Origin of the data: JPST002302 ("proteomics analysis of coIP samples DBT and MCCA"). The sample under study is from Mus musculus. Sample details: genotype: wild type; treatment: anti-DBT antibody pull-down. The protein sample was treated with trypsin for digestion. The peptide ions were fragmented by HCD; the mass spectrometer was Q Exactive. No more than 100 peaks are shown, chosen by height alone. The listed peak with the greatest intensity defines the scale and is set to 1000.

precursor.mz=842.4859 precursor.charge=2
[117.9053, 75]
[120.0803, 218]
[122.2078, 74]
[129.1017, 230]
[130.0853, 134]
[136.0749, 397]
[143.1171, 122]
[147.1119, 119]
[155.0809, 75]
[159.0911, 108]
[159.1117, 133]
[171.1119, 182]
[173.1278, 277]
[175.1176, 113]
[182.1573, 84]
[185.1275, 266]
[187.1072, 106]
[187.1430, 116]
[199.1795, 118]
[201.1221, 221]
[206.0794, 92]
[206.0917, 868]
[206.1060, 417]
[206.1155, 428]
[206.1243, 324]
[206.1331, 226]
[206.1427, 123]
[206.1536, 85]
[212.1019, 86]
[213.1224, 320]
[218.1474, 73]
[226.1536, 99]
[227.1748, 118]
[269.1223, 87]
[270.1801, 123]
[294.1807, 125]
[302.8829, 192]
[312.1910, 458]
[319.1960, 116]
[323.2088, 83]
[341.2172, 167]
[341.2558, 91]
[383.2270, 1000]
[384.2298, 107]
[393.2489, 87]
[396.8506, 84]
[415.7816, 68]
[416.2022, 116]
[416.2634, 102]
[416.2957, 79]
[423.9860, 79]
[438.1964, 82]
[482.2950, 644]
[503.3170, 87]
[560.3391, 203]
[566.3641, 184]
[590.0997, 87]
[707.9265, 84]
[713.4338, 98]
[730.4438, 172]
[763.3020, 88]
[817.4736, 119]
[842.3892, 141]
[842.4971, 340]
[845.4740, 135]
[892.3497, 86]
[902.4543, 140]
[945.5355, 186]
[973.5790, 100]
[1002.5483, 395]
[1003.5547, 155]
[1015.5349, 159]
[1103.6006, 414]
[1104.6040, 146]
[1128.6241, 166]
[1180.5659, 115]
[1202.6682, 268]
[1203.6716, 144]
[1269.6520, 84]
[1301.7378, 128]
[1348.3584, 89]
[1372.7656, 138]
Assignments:
- y1 +K, 147.1119
- y2 +A, 218.1474
- y3 +T, 319.1960
- y5 +LA, 503.3170
- y6 +G, 560.3391
- y8 +GL, 730.4438
- y9 +S, 817.4736
- y11 +GA, 945.5355
- y12 +G, 1002.5483
- y13 +T, 1103.6006
- y14 +V, 1202.6682
- y15 +V, 1301.7378
- y16 +A, 1372.7656
- b2 +[+42.0106]-GL, 213.1224
- b3 +V, 312.1910
- b4 +A, 383.2270
- b5 +V, 482.2950
- y1-18, 129.1017
- y1-17, 130.0853
- y2-17, 201.1221
- b3-18, 294.1807
- a2, 185.1275
- VA-28 internal, 143.1171
- VA internal, 171.1119
- VAV internal, 270.1801
- GLGL internal, 341.2172
- b4 M+1, 384.2298
- y12 M+1, 1003.5547
- y13 M+1, 1104.6040
- y14 M+1, 1203.6716
Possible sequences:
* [+42.0106]-GLVAVVTGGASGLGLATAK | good
PTMs: acetylation on the N-terminus
Calculated monoisotopic mass: 1682.9567 Da
Mass error: +0.3 ppm
Explained intensity: 47%
Backbone bonds with an ion: 14 of 18
Protein match: 3-hydroxyacyl-CoA dehydrogenase type-2 (Hsd17b10, A2AFQ2)
Species: Mus musculus
Measured neutral mass: 1682.957 Da